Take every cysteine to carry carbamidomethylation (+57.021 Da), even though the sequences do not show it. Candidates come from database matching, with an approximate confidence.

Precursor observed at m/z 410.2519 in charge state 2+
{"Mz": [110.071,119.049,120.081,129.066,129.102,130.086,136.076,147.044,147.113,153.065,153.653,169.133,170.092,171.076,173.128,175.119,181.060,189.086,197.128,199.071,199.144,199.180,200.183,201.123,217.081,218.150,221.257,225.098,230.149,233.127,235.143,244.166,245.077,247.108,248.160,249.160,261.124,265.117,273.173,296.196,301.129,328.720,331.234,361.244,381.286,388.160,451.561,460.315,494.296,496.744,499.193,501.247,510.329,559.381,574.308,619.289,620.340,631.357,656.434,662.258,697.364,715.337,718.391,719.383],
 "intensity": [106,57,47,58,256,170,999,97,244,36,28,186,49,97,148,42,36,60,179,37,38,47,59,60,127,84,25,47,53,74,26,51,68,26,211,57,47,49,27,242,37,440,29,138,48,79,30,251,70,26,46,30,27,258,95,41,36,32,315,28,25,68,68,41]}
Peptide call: YPVVITK (very strong)
Mods: none | Chemical formula: C40H66N8O10 | Explained intensity: 62% | Bonds covered: 6 of 6 | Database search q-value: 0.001 | Protein: Multifunctional protein URA2 (URA2, P07259) | Residues: 1168-1174 | Protein's organism: Saccharomyces cerevisiae | Measured neutral mass: 818.489 Da | Termini: one end was not made by the enzyme | Stretches of unproven order: none
Assigned peaks: 129.10 y1-H2O; 130.09 y1-NH3; 136.08 immonium Y; 147.11 y1; 169.13 int. PV-CO; 197.13 int. PV; 199.14 int. VV; 230.15 y2-H2O; 233.13 a2; 248.16 y2; 261.12 b2; 296.20 int. PVV; 328.72 y6++; 361.24 y3; 460.32 y4; 510.33 int. PVVIT; 559.38 y5; 656.43 y6

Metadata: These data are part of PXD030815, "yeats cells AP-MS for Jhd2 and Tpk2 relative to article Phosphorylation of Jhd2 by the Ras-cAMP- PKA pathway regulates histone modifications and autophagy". In terms of species, the sample is from Saccharomyces cerevisiae. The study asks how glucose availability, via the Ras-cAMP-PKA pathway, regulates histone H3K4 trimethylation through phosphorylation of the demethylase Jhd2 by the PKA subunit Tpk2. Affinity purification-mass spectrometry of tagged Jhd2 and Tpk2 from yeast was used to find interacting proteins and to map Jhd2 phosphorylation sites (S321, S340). Protease used: trypsin. Which instrument and fragmentation? Q Exactive HF and HCD.